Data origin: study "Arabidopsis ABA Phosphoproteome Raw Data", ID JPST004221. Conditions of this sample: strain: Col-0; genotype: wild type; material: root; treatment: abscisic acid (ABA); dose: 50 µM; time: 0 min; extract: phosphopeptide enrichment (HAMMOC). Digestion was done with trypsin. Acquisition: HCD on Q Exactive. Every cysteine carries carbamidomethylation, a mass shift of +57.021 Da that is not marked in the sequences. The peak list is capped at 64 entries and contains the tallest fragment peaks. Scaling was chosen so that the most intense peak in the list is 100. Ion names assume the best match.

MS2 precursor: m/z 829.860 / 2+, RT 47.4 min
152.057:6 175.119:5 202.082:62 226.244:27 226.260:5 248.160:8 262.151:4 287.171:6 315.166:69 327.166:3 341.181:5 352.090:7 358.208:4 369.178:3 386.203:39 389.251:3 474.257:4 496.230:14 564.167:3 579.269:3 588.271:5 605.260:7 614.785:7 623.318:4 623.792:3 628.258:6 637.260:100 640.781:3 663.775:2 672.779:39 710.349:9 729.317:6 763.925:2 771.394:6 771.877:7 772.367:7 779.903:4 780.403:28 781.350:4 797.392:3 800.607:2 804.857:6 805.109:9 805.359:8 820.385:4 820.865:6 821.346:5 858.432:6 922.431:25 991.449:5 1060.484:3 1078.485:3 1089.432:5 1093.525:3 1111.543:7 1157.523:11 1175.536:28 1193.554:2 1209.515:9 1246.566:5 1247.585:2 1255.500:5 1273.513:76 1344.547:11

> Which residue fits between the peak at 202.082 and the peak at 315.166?
The two peaks differ by 113.084; this matches leucine or isoleucine (L/I), residue mass 113.084.

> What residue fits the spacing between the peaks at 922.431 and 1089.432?
Gap 167.001: serine (S) with phosphorylation, residue mass 166.998.

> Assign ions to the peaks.
mz,ion
637.260,y11^2
1273.513,y11
315.166,b3
202.082,b2
672.779,y12^2
386.203,b4
1175.536,y11-98
922.431,y8
496.230,y9-98^2
1344.547,y12
710.349,y6
1209.515,y11-64
605.260,y11-64^2
352.090,int(PSS[Phospho])
858.432,y8-64
628.258,y11-18^2
287.171,a3
729.317,y13^2
175.119,y1
821.346,p-17^2
991.449,y9-98
1089.432,y9
1246.566,y12-98
1255.500,y11-18
588.271,y11-98^2
358.208,a4
623.318,y5
369.178,b4-17
623.792,y12-98^2
640.781,y12-64^2
389.251,y3
1078.485,y10-98
564.167,int(PSS[Phospho]PD)
663.775,y12-18^2

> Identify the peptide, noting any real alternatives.
SNIAPSS[Phospho]PDSSM[Oxidation]LTR (prob. 0.99)

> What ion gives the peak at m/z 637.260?
That's y11^2 at m/z 637.260, in other words the last 11 residues (PSSPDSSMLTR), charge 2+.

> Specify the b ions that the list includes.
b2, b3 and b4.

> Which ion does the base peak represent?
The peak at m/z 637.260 belongs to y11^2, i.e. the last 11 residues (PSSPDSSMLTR), charge 2+.